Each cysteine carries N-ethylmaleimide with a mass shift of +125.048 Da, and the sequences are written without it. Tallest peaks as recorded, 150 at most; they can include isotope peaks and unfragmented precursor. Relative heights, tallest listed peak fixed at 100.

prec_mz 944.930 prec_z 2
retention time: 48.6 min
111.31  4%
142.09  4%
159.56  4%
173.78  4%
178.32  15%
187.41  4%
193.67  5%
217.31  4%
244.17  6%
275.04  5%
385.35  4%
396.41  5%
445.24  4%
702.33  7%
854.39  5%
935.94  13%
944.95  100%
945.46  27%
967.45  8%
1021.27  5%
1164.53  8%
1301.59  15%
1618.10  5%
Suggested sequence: GTMAQVHELGYTECPK
Match probability: 90%
Runners-up: none in contention
Mods: only the fixed ones; Elemental formula: C81H125N21O27S2; Theoretical neutral mass: 1887.8495 Da; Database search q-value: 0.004; Precursor neutral mass: 1887.845 Da; Peptide ends: one end was not made by the enzyme
Peak assignments:
  244.17 y2
  854.39 b8
  935.94 precursor-H2O^2+
  967.45 b9
  1164.53 y9
  1301.59 y10

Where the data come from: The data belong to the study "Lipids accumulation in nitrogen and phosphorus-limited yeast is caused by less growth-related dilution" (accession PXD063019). Organisms in this study: Yarrowia lipolytica and Rhodotorula toruloides. Experimental condition: strain: IFO0880; material: cells; method: label-free data-dependent acquisition, Orbitrap Fusion Lumos. The proteins were cleaved with trypsin. The experiment used HCD for fragmentation.